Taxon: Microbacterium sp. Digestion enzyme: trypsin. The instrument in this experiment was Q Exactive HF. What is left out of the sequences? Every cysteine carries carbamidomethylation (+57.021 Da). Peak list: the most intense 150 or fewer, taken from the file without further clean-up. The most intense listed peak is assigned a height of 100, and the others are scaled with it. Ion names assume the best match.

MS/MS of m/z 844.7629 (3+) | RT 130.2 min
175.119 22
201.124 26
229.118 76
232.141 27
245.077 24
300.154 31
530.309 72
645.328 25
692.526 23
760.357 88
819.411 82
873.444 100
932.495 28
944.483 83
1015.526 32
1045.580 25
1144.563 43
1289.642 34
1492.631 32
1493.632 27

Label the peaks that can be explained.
[(175.119, "y(1) +R"), (232.141, "y(2) +G"), (530.309, "y(5) +ANL"), (645.328, "y(6) +D"), (760.357, "y(7) +D"), (873.444, "y(8) +L"), (944.483, "y(9) +A"), (1015.526, "y(10) +A"), (1144.563, "y(11) +E"), (819.411, "b(7)"), (932.495, "b(8) +I"), (1045.580, "b(9) +L"), (1289.642, "b(11) +DE"), (201.124, "int. LD-28"), (229.118, "int. LD"), (245.077, "int. DE"), (300.154, "int. VEA")]

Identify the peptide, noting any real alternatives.
ARPSPFYILDEVEAALDDANLGR, confident, 99%

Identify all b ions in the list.
b7, b8, b9 and b11.

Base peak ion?
m/z 873.444 is identified as y(8), representing the last 8 residues (LDDANLGR), charge 1+.

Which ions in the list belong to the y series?
y1, y2, y5, y6, y7, y8, y9, y10 and y11.